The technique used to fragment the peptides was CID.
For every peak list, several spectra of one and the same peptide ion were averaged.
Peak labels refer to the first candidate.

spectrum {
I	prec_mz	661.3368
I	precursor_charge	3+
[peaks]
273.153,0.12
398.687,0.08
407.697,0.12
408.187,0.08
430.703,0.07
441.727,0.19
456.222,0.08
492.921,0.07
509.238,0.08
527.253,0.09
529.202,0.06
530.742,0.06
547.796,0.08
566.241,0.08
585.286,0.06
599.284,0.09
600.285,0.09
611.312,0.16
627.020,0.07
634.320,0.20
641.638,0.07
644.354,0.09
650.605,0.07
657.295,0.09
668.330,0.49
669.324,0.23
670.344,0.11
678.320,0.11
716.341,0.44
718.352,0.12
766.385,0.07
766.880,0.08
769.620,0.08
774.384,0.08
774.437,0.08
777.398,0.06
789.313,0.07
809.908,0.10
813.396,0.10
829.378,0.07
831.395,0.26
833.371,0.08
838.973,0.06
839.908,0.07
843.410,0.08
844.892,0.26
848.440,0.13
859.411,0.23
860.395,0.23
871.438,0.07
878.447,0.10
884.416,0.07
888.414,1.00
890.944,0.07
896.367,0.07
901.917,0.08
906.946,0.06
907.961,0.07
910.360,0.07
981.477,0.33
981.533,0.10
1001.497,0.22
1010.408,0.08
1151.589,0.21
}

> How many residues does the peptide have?
Residues: 18.

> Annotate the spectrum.
398.687  b7-NH3++
408.187  internal PYF
585.286  y11++
611.312  y5
668.330  y6
669.324  y6 iso1
716.341  b6
766.385  y14++
766.880  y14++ iso1
813.396  b7
831.395  y7
839.908  y15++
888.414  y8
981.477  b9
1001.497  y9
1151.589  b11

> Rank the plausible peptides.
{"GFVFHQPPALGYGPYFGK": "99%"}

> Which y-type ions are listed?
y5, y6, y7, y8, y9, y11, y14 and y15.